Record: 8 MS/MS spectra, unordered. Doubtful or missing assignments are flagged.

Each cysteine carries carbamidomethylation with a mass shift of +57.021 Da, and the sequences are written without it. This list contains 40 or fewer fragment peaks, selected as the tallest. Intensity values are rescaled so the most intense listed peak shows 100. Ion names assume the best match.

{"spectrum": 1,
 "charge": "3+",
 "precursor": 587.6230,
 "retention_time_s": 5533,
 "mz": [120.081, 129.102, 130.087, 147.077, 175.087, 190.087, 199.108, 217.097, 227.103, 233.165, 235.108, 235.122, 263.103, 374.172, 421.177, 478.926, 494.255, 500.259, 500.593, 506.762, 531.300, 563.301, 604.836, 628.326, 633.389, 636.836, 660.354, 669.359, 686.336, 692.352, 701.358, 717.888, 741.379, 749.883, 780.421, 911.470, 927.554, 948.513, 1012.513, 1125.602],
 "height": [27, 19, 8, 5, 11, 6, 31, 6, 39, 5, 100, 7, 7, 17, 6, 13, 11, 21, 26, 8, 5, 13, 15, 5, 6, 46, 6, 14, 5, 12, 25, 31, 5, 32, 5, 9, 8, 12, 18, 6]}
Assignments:
120.081 → imm F
129.102 → y1-18
130.087 → y1-17
199.108 → PE-28 internal
227.103 → PE internal
235.108 → a2
263.103 → b2
374.172 → FPE internal
500.259 → y12(3+)
500.593 → y12(3+) M+1
506.762 → y8(2+)
531.300 → y9-64(2+)
563.301 → y9(2+)
604.836 → y10-64(2+)
628.326 → y10-17(2+)
633.389 → y5
636.836 → y10(2+)
669.359 → y11-64(2+)
692.352 → y11-18(2+)
701.358 → y11(2+)
717.888 → y12-64(2+)
741.379 → y12-17(2+)
749.883 → y12(2+)
780.421 → y6
911.470 → y7
948.513 → y8-64
1012.513 → y8
1125.602 → y9
Likeliest peptide: DFPEFLTMM(ox)ARKMK [85%]; alternatively DFPEFLTMMARKM(ox)K [10%]
The doubt is over which residue is modified.
Theoretical neutral mass: 1759.8460 Da
Neutral mass: 1759.847 Da
Stretches of unproven order: D1-F2, A10-K14

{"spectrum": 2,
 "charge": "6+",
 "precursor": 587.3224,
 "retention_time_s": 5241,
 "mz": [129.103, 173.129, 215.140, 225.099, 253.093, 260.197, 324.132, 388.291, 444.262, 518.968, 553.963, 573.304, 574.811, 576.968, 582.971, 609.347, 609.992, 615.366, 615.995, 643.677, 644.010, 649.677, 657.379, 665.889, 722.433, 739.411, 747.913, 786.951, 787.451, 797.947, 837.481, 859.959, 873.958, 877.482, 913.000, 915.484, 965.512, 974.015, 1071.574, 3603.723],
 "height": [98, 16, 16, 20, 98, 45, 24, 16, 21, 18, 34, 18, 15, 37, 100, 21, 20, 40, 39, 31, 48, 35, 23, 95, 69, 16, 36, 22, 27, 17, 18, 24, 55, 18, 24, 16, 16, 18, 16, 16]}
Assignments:
215.140 → LT internal
225.099 → a2
253.093 → b2
260.197 → y2
324.132 → b3
388.291 → y3
444.262 → y11(3+)
553.963 → b15(3+)
582.971 → b16(3+)
615.366 → y10(2+)
615.995 → b17(3+)
649.677 → b18(3+)
657.379 → y11-17(2+)
665.889 → y11(2+)
722.433 → y12(2+)
786.951 → y13(2+)
787.451 → y13(2+) M+1
837.481 → y14(2+)
873.958 → b16(2+)
974.015 → b18(2+)
Likeliest peptide: DHAAEAQRAQQRALLSVTELTVDRETLQKKL [90%]
Theoretical neutral mass: 3517.8965 Da
Neutral mass: 3517.891 Da
Stretches of unproven order: D1-H2, A4-L15, V22-Q28, K30-L31

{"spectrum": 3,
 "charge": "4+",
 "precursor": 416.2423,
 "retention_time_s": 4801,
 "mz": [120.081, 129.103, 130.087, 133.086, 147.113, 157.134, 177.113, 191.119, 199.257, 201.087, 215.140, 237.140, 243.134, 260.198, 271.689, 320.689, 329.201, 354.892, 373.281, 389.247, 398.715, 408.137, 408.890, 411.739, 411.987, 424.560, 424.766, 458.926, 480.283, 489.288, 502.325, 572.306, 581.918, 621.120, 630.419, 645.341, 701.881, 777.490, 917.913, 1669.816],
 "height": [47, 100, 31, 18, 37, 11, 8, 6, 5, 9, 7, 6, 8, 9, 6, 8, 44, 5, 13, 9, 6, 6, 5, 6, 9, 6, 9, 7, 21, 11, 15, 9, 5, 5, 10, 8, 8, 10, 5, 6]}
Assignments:
120.081 → imm F
129.103 → y1-18
130.087 → y1-17
147.113 → y1
201.087 → EA internal
215.140 → IE-28 internal
243.134 → IE internal
260.198 → y2
373.281 → y3
389.247 → y6(2+)
398.715 → b7-18(2+)
411.739 → precursor-18(4+)
411.987 → precursor-17(4+)
424.766 → y7(2+)
480.283 → y8-18(2+)
489.288 → y8(2+)
502.325 → y4
572.306 → b5
630.419 → y5
645.341 → b11(2+)
701.881 → b12(2+)
777.490 → y6
Likeliest peptide: DKKEAIEAFKELLK [99%]
Theoretical neutral mass: 1660.9400 Da
Neutral mass: 1660.940 Da
Stretches of unproven order: D1-A5

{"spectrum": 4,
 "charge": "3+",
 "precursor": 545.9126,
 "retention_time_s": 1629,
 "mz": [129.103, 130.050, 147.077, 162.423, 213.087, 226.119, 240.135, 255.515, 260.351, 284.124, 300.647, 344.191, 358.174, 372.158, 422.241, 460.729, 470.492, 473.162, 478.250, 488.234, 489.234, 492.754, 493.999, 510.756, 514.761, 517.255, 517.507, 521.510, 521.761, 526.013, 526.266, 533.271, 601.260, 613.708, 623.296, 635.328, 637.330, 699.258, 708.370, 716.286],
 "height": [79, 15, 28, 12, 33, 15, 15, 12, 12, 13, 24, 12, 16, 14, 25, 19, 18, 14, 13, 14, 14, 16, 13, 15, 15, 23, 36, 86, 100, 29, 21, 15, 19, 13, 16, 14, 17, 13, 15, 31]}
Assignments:
130.050 → y1-17
147.077 → y1
226.119 → b2-18
284.124 → PDA internal
344.191 → SQK internal
358.174 → b3
422.241 → y3
460.729 → y8(2+)
473.162 → NQDD internal
533.271 → y4-17
601.260 → b5
637.330 → y5
699.258 → b6-17
708.370 → y6
716.286 → b6
Likeliest peptide: DKNQDDPDASQKFQ [99%]
Theoretical neutral mass: 1634.7172 Da
Neutral mass: 1634.716 Da
Stretches of unproven order: D1-N3, Q4-D5, P7-D8, S10-Q11, K12-F13

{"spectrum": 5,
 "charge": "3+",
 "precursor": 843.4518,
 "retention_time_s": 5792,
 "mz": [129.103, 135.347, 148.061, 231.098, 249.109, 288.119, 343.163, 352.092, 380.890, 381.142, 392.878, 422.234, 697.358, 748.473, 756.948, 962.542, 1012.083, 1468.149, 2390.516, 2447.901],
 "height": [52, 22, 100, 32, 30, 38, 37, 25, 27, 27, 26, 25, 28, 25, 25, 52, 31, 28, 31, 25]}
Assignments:
148.061 → y1
231.098 → y2-18
249.109 → y2
288.119 → y3-18
343.163 → b3
962.542 → b17(2+)
1012.083 → b18(2+)
Likeliest peptide: DLNLKIASVKKVWEMPAVAEGTE [60%]
Neutral mass: 2527.334 Da

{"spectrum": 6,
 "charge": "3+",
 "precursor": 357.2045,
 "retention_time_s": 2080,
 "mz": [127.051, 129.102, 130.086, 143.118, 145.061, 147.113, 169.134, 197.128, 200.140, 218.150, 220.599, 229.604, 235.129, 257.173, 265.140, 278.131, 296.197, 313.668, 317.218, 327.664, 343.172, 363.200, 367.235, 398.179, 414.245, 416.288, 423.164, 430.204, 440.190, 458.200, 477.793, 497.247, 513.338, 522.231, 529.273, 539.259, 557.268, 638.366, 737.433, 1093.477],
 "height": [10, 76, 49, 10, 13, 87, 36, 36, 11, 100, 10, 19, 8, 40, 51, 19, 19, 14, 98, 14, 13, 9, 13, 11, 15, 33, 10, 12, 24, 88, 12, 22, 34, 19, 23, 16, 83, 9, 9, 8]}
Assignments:
129.102 → y1-18
130.086 → y1-17
145.061 → a2
147.113 → y1
169.134 → VP-28 internal
197.128 → VP internal
200.140 → y2-18
218.150 → y2
220.599 → b4-18(2+)
229.604 → b4(2+)
257.173 → y5(2+)
296.197 → VPV internal
317.218 → y3
327.664 → b6(2+)
343.172 → GER internal
367.235 → PVVA internal
416.288 → y4
430.204 → a4
440.190 → b4-18
458.200 → b4
477.793 → y9(2+)
513.338 → y5
529.273 → a5
539.259 → b5-18
557.268 → b5
Likeliest peptide: DGERVPVVAK [98%]
Theoretical neutral mass: 1068.5928 Da
Neutral mass: 1068.592 Da
Stretches of unproven order: G2-R4

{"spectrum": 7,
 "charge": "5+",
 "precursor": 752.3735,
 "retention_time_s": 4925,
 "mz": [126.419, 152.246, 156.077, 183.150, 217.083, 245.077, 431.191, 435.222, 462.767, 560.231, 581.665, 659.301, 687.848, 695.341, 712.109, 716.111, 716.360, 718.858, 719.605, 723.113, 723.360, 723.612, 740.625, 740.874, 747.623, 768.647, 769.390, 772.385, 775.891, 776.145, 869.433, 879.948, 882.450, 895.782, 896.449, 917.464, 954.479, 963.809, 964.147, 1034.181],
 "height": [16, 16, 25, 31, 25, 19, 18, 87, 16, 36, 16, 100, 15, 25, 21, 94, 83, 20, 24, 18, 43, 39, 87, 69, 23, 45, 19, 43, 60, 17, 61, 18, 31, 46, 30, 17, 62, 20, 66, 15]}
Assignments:
156.077 → y1
217.083 → a2
245.077 → b2
431.191 → y4
435.222 → y8(2+)
560.231 → y5
659.301 → y6
772.385 → y7
869.433 → y8
963.809 → b24(3+)
964.147 → b24(3+) M+1
Likeliest peptide: DEACEQGVREAERLVQRKEFKGCIPIVETSSH [60%]
Neutral mass: 3756.831 Da

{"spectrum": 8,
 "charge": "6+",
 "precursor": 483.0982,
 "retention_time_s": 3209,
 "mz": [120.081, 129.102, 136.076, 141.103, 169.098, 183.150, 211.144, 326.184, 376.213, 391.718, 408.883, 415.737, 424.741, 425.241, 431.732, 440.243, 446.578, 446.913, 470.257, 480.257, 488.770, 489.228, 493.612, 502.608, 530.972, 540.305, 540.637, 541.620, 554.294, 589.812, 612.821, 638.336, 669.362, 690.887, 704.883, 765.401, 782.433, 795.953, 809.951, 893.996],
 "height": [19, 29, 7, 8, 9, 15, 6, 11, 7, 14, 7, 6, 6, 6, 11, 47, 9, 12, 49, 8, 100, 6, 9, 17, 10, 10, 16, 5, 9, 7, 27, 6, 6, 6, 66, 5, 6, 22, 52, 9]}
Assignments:
141.103 → AP-28 internal
169.098 → AP internal
183.150 → PL-28 internal
211.144 → PL internal
326.184 → y8(3+)
391.718 → y6(2+)
408.883 → b10(3+)
431.732 → y7-17(2+)
440.243 → y7(2+)
446.578 → b11(3+)
446.913 → b11(3+) M+1
470.257 → b12(3+)
480.257 → precursor-17(6+)
488.770 → y8(2+)
502.608 → b13(3+)
540.305 → b14(3+)
540.637 → b14(3+) M+1
554.294 → y9(2+)
589.812 → y10(2+)
612.821 → b10(2+)
638.336 → y11(2+)
669.362 → b11(2+)
704.883 → b12(2+)
765.401 → y6-17
782.433 → y6
809.951 → b14(2+)
893.996 → b16(2+)
Likeliest peptide: DKEHRAPRPHLAPLPAMPPPPERRQ [90%]
Theoretical neutral mass: 2892.5406 Da
Neutral mass: 2892.546 Da
Stretches of unproven order: D1-H10, P20-Q25

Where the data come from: The sample analysed here came from Trichoplusia ni. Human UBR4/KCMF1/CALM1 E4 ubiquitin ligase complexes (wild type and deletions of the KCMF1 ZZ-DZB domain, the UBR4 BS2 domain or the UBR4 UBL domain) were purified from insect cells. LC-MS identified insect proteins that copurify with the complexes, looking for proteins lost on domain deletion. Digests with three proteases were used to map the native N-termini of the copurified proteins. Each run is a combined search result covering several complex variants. Sample conditions: strain: High Five cells; material: purified recombinant human UBR4/KCMF1/CALM1 complex with copurified insect proteins; extract: HisTrap affinity and size-exclusion purification. Digestion of the proteins employed Asp-N. For these measurements the instrument was Orbitrap Exploris 480 and fragmentation was done by HCD.